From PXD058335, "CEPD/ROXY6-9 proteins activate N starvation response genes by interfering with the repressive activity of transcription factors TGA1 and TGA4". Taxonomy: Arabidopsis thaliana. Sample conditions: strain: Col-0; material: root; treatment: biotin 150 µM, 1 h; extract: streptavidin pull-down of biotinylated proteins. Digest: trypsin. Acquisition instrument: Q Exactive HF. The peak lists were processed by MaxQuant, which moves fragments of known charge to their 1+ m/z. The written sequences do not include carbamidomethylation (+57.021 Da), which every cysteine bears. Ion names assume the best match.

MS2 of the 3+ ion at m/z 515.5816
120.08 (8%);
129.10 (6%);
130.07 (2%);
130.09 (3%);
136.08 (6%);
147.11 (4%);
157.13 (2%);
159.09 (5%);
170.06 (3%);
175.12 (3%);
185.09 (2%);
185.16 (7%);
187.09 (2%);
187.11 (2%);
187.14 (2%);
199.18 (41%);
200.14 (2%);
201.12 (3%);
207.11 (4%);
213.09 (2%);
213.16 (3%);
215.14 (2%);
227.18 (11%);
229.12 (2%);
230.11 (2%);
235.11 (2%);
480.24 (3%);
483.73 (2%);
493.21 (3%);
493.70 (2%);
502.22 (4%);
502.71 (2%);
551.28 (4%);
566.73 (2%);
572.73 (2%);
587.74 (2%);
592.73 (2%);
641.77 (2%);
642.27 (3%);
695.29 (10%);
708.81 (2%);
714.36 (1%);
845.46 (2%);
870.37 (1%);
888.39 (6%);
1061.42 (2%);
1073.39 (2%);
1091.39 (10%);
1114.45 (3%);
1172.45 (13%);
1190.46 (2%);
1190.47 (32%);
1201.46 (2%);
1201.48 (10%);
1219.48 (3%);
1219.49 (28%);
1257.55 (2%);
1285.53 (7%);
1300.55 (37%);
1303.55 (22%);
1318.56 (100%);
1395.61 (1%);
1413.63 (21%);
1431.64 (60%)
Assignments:
- 147.11: y1 +K
- 480.24: y4 +FGE
- 551.28: y5 +A
- 502.22: y8 2+ +D(+37.95)LW
- 566.73: y9 2+ +E
- 1219.49: y10 +S
- 1318.56: y11 +V
- 1431.64: y12 +L
- 227.18: b2 +LL
- 695.29: b6
- 129.10: y1-H2O
- 130.09: y1-NH3
- 493.21: y8-H2O 2+
- 493.70: y8-NH3 2+
- 1114.45: y9-H2O
- 1201.48: y10-H2O
- 1300.55: y11-H2O
- 1413.63: y12-H2O
- 199.18: a2
- 185.16: int. LV-CO
- 187.11: int. VS
- 213.16: int. LV
- 120.08: imm. F
- 159.09: imm. W
Interpretation: LLVSEDLWAFGEK, carrying a calcium ion in place of two protons (+37.947 Da) at an undetermined site
Chance of being right: 0.90
Precursor neutral mass: 1543.723 Da